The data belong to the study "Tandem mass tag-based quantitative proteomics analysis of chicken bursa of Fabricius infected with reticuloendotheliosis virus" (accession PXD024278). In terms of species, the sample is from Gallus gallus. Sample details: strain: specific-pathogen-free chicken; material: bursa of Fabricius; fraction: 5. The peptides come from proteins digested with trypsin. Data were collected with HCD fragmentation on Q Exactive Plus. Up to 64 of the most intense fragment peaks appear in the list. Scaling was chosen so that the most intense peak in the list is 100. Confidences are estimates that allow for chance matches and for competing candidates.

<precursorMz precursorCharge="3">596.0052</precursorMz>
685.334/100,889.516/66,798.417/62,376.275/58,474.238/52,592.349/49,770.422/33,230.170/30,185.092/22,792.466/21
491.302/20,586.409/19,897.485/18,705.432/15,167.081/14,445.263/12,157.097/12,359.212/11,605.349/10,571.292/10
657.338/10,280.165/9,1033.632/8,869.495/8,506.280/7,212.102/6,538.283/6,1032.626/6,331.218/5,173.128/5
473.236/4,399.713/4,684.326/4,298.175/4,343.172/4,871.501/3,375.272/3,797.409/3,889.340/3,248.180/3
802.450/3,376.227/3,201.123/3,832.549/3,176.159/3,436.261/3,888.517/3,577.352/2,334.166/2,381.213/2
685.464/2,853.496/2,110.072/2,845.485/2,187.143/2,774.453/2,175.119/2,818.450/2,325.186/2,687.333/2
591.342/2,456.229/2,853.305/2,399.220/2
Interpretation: [TMT6plex]-EDPNLVPSITDK[TMT6plex] (confidence 99%)
Chemical formula: C73[13C]8H134N16[15N]2O26; Monoisotopic mass: 1784.9926 Da; Organism: Gallus gallus; Neutral mass: 1784.994 Da; Stretches of unproven order: none
Peak identities: PS-28 internal (157.097), PS-18 internal (167.081), SI-28 internal (173.128), PS internal (185.092), SI internal (201.123), PN internal (212.102), tag ion (230.170), PSI-18 internal (280.165), PSI internal (298.175), PNL internal (325.186), a1 (331.218), b1 (359.212), y1 (376.275), PSIT internal (399.220), y6-18^2+ (436.261), y6^2+ (445.263), b2-18 (456.229), b2 (474.238), y2 (491.302), b3 (571.292), y3 (592.349), a4 (657.338), b4 (685.334), y4 (705.432), a5 (770.422), y5-18 (774.453), y5 (792.466), b5 (798.417), a6 (869.495), y6-18 (871.501), y6 (889.516), b6 (897.485)